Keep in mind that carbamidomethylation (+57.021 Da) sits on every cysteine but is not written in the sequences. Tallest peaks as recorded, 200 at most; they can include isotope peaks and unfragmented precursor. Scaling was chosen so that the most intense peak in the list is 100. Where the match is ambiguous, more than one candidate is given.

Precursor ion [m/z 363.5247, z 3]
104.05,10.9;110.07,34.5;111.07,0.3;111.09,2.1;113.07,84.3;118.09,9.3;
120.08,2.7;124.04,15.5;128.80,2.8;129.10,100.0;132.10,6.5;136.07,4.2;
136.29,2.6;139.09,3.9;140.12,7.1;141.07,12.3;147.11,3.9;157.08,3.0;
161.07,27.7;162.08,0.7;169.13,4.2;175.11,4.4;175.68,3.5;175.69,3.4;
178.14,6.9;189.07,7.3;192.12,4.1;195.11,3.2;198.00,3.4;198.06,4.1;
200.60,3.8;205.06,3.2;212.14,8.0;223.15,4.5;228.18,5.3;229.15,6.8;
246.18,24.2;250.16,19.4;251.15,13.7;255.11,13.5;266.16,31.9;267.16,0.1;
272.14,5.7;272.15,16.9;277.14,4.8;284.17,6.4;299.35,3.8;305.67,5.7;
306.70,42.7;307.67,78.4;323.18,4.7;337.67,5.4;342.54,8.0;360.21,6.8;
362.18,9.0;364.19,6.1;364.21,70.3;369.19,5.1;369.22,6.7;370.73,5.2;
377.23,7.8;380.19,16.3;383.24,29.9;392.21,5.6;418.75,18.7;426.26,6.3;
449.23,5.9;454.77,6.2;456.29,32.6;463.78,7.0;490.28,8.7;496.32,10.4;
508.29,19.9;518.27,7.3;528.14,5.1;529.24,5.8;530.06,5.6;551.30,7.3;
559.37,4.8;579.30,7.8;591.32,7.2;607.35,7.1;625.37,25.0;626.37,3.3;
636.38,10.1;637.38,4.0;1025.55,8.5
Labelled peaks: 118.09 (y1 +V); 246.18 (y2 +K); 383.24 (y3 +H); 192.12 (y3^2+); 496.32 (y4 +L); 625.37 (y5 +E); 377.23 (y6^2+ +K); 189.07 (b2 +GM); 229.15 (y2-NH3); 607.35 (y5-H2O); 529.24 (b5-CH4SO); 161.07 (a2); 362.18 (int(ELH-H2O)); 380.19 (int(ELH)); 508.29 (int(KELH)); 518.27 (int(M(ox)KEL)); 104.05 (Imm-M); 110.07 (Imm-H); 111.07 (Imm-H M+1); 162.08 (a2 M+1); 626.37 (y5 M+1)
Best hit: GMM(ox)KELHKV
Probability correct: 0.80
Runners-up: GM(ox)MKELHKV (prob. 0.15)
The site of the modification is ambiguous.
From protein: Probable E3 ubiquitin-protein ligase HERC6 (HERC6, Q8IVU3) | Observed mass: 1087.552 Da

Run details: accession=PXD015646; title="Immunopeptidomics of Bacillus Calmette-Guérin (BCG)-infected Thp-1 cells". Recorded for this sample: organism: Homo sapiens infected with Mycobacterium bovis BCG; strain: THP-1; material: macrophage-like cells (PMA-differentiated); treatment: infection with BCG-GFP; extract: HLA class I-bound peptides (W6/32 immunoprecipitation); fraction: pooled even HPLC fractions. The peptides were measured without protease digestion. The peptides were measured on Orbitrap Fusion Lumos.